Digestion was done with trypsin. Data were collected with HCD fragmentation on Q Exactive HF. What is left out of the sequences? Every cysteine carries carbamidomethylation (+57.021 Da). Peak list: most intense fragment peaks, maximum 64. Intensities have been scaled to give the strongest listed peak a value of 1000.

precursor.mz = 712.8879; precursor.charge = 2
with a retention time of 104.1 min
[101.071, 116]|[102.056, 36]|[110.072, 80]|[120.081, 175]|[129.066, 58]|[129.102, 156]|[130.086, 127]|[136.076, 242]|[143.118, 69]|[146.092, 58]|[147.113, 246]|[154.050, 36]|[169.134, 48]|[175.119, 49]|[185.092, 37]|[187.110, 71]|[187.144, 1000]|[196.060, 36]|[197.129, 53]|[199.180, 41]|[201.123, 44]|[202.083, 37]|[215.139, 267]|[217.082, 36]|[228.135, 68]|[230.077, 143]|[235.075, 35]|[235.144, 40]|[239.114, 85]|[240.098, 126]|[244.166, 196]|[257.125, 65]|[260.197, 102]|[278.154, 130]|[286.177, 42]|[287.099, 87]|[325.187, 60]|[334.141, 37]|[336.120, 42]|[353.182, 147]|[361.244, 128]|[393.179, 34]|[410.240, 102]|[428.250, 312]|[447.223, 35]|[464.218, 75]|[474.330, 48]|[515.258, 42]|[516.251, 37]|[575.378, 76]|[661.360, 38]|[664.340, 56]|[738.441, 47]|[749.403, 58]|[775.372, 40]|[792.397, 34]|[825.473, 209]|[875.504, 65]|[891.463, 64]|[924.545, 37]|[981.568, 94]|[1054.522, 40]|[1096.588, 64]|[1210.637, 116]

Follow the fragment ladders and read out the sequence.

For precursor m/z 712.8879 and charge 2+: neutral mass 1423.761 Da.

y series from the C-terminal end, starting value H2O + H+ (19.018):
y1 147.113: +128.095 = K
y2 260.197: +113.084 = L/I
y3 361.244: +101.047 = T
y4 474.330: +113.086 = L/I
y5 575.378: +101.048 = T
y6 738.441: +163.063 = Y
y7 825.473: +87.032 = S
y8 924.545: +99.072 = V
y9 981.568: +57.023 = G
y10 1096.588: +115.020 = D
y11 1210.637: +114.049 = N
MH+ - last y ion: 214.13 = maybe L/I + T; order not shown

Combined: [214.13]NDGVSYTLTLK. These steps give only the mass of each gap. Any L could be I.

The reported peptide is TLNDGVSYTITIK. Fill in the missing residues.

214.13 Da is TL, whose residues add up to 214.132.
Total: 1423.756 Da calculated, 1423.761 Da from the precursor.

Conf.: very strong, 99%
Ions assigned:
- 129.102: y1-H2O
- 130.086: y1-NH3
- 136.076: immonium Y
- 147.113: y1
- 187.110: int(VS)
- 187.144: a2
- 197.129: b2-H2O
- 202.083: int(ND-CO)
- 215.139: b2
- 228.135: int(LN)
- 230.077: int(ND)
- 260.197: y2
- 287.099: int(NDG)
- 361.244: y3
- 474.330: y4
- 575.378: y5
- 738.441: y6
- 825.473: y7
- 924.545: y8
- 981.568: y9
- 1096.588: y10
- 1210.637: y11